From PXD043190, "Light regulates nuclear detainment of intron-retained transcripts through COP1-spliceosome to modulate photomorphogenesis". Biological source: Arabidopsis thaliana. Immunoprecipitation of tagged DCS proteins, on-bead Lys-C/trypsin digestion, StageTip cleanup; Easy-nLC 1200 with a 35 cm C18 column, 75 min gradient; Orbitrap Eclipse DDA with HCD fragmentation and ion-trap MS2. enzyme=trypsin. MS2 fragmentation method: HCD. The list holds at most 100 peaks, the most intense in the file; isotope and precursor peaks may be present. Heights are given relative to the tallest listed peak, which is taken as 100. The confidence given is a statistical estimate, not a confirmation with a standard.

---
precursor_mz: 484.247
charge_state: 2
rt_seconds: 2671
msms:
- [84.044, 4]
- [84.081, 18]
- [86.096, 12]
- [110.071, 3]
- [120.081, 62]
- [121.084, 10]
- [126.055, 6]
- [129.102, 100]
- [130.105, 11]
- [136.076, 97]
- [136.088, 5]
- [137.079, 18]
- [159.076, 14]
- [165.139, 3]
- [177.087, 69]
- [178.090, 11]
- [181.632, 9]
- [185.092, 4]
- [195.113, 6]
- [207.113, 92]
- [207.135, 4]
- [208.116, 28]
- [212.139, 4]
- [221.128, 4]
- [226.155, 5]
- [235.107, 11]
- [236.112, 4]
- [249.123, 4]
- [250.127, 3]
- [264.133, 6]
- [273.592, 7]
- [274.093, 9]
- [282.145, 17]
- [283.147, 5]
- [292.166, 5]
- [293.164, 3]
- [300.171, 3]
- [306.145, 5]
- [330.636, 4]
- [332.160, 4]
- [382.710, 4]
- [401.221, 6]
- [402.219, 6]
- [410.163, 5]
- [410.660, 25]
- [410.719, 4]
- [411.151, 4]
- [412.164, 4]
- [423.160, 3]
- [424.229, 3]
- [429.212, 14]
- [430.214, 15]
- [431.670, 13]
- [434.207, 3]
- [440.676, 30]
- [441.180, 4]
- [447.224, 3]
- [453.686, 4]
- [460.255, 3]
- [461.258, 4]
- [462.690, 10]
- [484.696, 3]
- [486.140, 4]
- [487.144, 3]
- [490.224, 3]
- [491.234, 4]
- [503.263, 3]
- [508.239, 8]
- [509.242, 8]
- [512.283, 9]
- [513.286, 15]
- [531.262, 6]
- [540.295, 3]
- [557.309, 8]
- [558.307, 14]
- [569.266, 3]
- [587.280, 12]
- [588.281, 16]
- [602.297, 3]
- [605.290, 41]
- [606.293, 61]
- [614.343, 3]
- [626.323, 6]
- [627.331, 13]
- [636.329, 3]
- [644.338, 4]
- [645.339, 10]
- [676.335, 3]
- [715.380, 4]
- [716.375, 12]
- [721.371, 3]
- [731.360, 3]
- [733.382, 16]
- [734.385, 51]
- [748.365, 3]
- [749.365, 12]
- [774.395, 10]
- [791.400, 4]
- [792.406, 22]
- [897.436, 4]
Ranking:
1) AYKPPSFTG - 99%
PTMs: none
Monoisotopic mass: 966.4811 Da
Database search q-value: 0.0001
Protein's organism: Arabidopsis thaliana
Measured neutral mass: 966.479 Da
Peptide ends: one end was not made by the enzyme
Peaks accounted for: imm(K-NH3) (84.081) | imm(F) (120.081) | imm(F) isotope (121.084) | imm(Y) (136.076) | imm(Y) isotope (137.079) | y2-H2O+ (159.076) | y2+ (177.087) | y2+ isotope (178.090) | internal PS (185.092) | internal PP (195.113) | a2+ (207.113) | a2+ isotope (208.116) | internal FT-CO (221.128) | internal KP (226.155) | b2+ (235.107) | b2+ isotope (236.112) | internal FT (249.123) | internal PPS-H2O (264.133) | internal PPS (282.145) | internal PPS isotope (283.147) | internal YK (292.166) | y3-H2O+ (306.145) | internal PSF (332.160) | internal PPSF (429.212) | b4+ (460.255) | y5-H2O+ (490.224) | y5+ (508.239) | b5+ (557.309) | y6-H2O+ (587.280) | y6+ (605.290) | b6-H2O+ (626.323) | b6+ (644.338) | y7-H2O+ (715.380) | y7+ (733.382) | b7+ (791.400)